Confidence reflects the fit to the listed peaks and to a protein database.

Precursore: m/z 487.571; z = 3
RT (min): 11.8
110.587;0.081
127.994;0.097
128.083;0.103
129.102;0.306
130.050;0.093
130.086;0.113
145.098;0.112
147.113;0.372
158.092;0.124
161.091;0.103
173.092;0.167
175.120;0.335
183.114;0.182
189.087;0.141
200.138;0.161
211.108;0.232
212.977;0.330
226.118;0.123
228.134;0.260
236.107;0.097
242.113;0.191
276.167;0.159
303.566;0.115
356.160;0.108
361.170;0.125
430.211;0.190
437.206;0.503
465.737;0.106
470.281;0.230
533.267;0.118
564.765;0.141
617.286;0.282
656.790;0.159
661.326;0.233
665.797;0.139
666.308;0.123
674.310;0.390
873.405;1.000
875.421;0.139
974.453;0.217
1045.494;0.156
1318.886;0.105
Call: INSTATPDQDRDK
Probability correct: 0.99
Share of listed intensity explained: 62%
Bonds covered: 8 of 12
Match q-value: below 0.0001
Protein: non-specific serine/threonine protein kinase (SLK, G3X696)
Protein's organism: Bos taurus
Neutral mass: 1459.691 Da
Explained peaks: y_7 = 873.41 | y_7++ = 437.21 | y_12++ = 674.31 | y_1 = 147.11 | y_1-H2O = 129.10 | y_11++ = 617.29 | b_2 = 228.13 | y_5 = 661.33 | b_2-NH3 = 211.11 | y_8 = 974.45 | int TA = 173.09 | a_2 = 200.14 | y_9 = 1045.49 | int ST = 189.09 | y_10-H2O++ = 564.77 | y_12-NH3++ = 665.80 | int STAT = 361.17 | y_4 = 533.27 | y_1-NH3 = 130.09 | int TA-CO = 145.10 | int ST-CO = 161.09

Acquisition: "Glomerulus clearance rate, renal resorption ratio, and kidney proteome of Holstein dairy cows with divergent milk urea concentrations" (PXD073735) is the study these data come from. Sample species: Bos taurus. Sample conditions: strain: German Holstein; material: kidney cortex and medulla; medium: total mixed ration, 15% crude protein. The digest was prepared with trypsin. Spectrometer: Q Exactive HF.